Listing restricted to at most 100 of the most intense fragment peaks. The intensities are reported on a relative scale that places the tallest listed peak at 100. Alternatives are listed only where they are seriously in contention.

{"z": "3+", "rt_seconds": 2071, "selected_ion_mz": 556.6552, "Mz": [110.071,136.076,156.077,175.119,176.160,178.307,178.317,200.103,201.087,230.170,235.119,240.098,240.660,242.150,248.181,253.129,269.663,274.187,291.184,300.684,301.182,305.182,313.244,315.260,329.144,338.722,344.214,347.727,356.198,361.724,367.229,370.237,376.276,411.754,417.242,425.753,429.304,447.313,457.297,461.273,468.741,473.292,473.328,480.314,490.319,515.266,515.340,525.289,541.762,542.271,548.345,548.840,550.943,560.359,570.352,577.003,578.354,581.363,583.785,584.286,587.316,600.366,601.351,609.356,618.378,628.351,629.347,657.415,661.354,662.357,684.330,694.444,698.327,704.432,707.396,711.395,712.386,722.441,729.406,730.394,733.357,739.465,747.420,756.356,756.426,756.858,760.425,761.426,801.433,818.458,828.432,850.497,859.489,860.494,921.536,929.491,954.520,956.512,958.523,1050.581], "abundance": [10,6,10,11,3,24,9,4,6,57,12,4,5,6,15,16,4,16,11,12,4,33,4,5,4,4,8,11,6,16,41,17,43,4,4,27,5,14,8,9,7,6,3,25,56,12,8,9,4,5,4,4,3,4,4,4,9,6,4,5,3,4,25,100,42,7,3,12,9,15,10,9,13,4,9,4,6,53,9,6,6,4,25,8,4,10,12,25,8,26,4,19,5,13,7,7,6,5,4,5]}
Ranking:
* [+229.1629]-HIEIQAEQNK[+229.1629] | secure
PTMs: a TMT 6/10/11-plex tag on the N-terminus and a TMT 6/10/11-plex tag on K10 | Molecular formula: C67[13C]8H124N18[15N]2O22 | Calculated mass: 1666.9408 Da | Error: +1.8 ppm | Matched intensity: 57% | Bond coverage: 9 of 9 | Observed mass: 1666.944 Da
Fragment annotation: 376.276 (y1 +K[+229.1629]), 490.319 (y2 +N), 618.378 (y3 +Q), 747.420 (y4 +E), 818.458 (y5 +A), 367.229 (b1 +[+229.1629]-H), 480.314 (b2 +I), 240.660 (b2²⁺), 609.356 (b3 +E), 305.182 (b3²⁺), 722.441 (b4 +I), 361.724 (b4²⁺), 850.497 (b5 +Q), 425.753 (b5²⁺), 921.536 (b6 +A), 461.273 (b6²⁺), 1050.581 (b7 +E), 473.292 (y2-NH3), 600.366 (y3-H2O), 601.351 (y3-NH3), 301.182 (y3-NH3²⁺), 729.406 (y4-H2O), 730.394 (y4-NH3), 801.433 (y5-NH3), 929.491 (y6-NH3), 704.432 (b4-H2O), 417.242 (b5-NH3²⁺), 581.363 (a3), 694.444 (a4), 200.103 (int(QA)), 201.087 (int(AE)), 242.150 (int(IQ)), 329.144 (int(QAE)), 110.071 (immonium H), 230.170 (whole tag)

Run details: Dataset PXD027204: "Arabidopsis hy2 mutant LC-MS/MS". organism=Arabidopsis thaliana. The study asks how the phytochromobilin synthase gene HY2 takes part in the salt stress response of Arabidopsis. Seedlings of wild type (Col-4) and the hy2 mutant were treated with 200 mM NaCl or water (mock) for 5 h. Proteins were compared by TMT6-labelled quantitative proteomics with peptide pre-fractionation. Sample details: strain: Col-4; material: seedlings; genotype: wild type; medium: half-strength Murashige and Skoog, 1% sucrose, agar; fraction: 5. Enzyme used for proteolysis: trypsin. Which instrument and fragmentation? Orbitrap Fusion Lumos and HCD.